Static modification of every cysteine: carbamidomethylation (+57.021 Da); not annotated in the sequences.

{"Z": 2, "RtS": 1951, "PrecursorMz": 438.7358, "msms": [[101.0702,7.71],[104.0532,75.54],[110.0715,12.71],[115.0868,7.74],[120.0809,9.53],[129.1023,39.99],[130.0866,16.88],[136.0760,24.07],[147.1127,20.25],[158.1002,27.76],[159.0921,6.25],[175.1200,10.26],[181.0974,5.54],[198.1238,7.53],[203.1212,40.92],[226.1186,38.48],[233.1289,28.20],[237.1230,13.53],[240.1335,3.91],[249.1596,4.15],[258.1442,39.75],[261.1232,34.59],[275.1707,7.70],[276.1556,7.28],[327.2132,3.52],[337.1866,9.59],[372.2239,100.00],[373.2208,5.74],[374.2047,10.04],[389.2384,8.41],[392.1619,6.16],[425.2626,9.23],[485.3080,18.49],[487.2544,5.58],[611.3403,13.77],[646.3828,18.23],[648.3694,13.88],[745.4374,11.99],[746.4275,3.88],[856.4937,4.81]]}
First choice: MPYLPQK
ID confidence: 0.99
Calculated monoisotopic mass: 875.4575 Da | Mass error: -0.5 ppm | Explained intensity: 67% | Backbone bonds with an ion: 6 of 6 | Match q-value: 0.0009 | Source protein: ABC transporter permease (TPE_1913, S5ZP39) | Position in protein: 90-96 | Precursor neutral mass: 875.457 Da
Peak labels: 147.1127 [y1] | 275.1707 [y2] | 372.2239 [y3] | 485.3080 [y4] | 648.3694 [y5] | 373.2208 [y6^2] | 392.1619 [b3] | 129.1023 [y1-18] | 130.0866 [y1-17] | 258.1442 [y2-17] | 198.1238 [int. PQ-28] | 226.1186 [int. PQ] | 233.1289 [int. PY-28] | 261.1232 [int. PY] | 374.2047 [int. PYL] | 101.0702 [Imm-Q] | 104.0532 [Imm-M] | 136.0760 [Imm-Y]

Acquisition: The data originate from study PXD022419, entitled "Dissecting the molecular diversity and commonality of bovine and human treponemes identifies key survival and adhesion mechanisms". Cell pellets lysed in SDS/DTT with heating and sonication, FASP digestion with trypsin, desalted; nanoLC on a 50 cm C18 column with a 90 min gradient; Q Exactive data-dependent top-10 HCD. Enzyme used for proteolysis: trypsin. The mass spectrometer used for acquisition was Q Exactive.